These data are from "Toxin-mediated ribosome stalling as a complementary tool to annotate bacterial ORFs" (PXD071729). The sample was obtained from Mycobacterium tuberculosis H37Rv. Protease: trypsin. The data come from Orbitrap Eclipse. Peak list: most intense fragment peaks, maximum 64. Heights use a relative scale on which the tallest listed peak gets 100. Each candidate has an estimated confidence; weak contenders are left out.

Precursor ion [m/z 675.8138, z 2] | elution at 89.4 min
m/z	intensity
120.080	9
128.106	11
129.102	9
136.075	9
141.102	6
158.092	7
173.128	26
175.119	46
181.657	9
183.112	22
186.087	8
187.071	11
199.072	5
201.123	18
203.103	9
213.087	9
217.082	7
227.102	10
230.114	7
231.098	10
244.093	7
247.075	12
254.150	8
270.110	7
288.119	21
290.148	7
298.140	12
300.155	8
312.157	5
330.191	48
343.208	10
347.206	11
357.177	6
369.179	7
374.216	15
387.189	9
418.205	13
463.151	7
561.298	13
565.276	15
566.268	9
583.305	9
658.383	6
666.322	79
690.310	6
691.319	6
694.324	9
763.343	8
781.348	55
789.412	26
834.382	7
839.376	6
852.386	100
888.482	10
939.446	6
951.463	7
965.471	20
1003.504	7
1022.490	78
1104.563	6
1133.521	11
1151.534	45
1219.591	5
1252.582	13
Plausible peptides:
1. MDTDVLDVDTAR, 0.90
Calculated mass: 1349.6133 Da; Share of listed intensity explained: 15%; Backbone bonds with an ion: 8 of 11; Protein: UPF0047 protein Rv2556c (Rv2556c, P9WFP9); Taxon: Mycobacterium tuberculosis; Residues whose order the peaks leave open: L6-D7, V8-D9, T10-A11
Labelled peaks: 158.092 is y(1)-NH3, 175.119 is y(1), 247.075 is b(2), 347.206 is y(3), 463.151 is b(4), 561.298 is y(5), 789.412 is y(7), 888.482 is y(8), 1003.504 is y(9), 1104.563 is y(10), 1219.591 is y(11)
Probable second peptide in the scan: VTEGLADTFGADR, 2+, precursor 676.33. Ions: 201.123 is b(2), 290.148 is y(2), 387.189 is b(4), 418.205 is y(4), 565.276 is y(5), 666.322 is y(6), 781.348 is y(7), 852.386 is y(8), 965.471 is y(9), 1022.490 is y(10), 1151.534 is y(11), 1252.582 is y(12)